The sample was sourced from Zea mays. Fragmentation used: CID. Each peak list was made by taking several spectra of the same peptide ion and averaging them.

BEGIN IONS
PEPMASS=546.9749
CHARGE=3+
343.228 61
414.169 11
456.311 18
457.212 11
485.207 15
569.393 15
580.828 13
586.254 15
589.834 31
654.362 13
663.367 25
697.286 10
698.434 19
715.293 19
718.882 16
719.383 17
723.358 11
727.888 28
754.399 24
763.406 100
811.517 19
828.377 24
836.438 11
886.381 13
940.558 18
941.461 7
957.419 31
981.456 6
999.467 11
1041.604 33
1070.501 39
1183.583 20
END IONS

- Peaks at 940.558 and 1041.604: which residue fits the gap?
  The observed gap, 101.046, agrees with the residue mass of threonine (T), 101.048.

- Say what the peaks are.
  343.228 y_3 +PVK
456.311 y_4 +L
569.393 y_5 +L
698.434 y_6 +E
811.517 y_7 +L
940.558 y_8 +E
1041.604 y_9 +T
589.834 y_10 2+ +H
663.367 y_11 2+ +F
727.888 y_12 2+ +E
763.406 y_13 2+ +A
828.377 b_7
941.461 b_8 +L
1070.501 b_9 +E
1183.583 b_10 +L
580.828 y_10-H2O 2+
654.362 y_11-H2O 2+
718.882 y_12-H2O 2+
754.399 y_13-H2O 2+
414.169 int EFH
485.207 int AEFH
719.383 y_12-H2O 2+ isotope

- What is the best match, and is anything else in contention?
  IAEFHTELELLPVK
Assignment confidence: almost certain

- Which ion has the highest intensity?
  mz=763.406; ion=y_13 2+; description=the last 13 residues (AEFHTELELLPVK), charge 2+